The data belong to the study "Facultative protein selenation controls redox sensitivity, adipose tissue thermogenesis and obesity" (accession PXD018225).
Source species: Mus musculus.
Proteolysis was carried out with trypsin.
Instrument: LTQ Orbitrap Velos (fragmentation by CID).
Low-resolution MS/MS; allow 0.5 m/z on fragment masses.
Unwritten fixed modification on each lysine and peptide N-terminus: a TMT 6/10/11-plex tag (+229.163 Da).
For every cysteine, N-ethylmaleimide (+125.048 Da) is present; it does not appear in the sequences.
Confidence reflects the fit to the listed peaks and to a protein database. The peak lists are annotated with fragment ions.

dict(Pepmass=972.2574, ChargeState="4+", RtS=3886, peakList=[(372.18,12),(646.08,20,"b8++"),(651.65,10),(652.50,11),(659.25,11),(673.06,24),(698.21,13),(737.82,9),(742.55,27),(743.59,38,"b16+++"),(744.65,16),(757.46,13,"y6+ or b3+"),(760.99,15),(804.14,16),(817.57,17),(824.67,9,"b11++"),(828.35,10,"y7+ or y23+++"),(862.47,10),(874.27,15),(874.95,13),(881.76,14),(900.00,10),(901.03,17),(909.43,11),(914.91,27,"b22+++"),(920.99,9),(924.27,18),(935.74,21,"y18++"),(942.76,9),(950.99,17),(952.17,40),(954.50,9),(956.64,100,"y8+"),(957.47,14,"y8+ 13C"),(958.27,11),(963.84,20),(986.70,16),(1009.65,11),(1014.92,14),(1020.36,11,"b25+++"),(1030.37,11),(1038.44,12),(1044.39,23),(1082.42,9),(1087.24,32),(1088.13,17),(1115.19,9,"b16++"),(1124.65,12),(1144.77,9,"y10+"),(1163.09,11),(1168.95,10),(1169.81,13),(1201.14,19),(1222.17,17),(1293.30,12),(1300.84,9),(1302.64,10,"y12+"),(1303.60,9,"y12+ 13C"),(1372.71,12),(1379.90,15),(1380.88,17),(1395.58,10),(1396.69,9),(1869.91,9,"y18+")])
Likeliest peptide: KAVLASM[+15.9949]DNENMHTPDIGGQGTTSQAIQDIIR (prob. 85%) or KAVLASMDNENM[+15.9949]HTPDIGGQGTTSQAIQDIIR (prob. 5%)
Same sequence; the site is what is uncertain.
PTMs: oxidation on M7; Elemental formula: C157[13C]8H275N45[15N]2O56S2; Monoisotopic mass: 3884.9766 Da; Precursor mass error: +6.1 ppm; Intensity explained: 30%; Backbone bonds with an ion: 8 of 31; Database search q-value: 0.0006; Species: Mus musculus; Precursor neutral mass: 3885.000 Da; Residues the ladder does not order: K1-D8, N9-N11, M12-T14, P15-D16, I17-Q20, G21-T22, T23-S24, A26-R32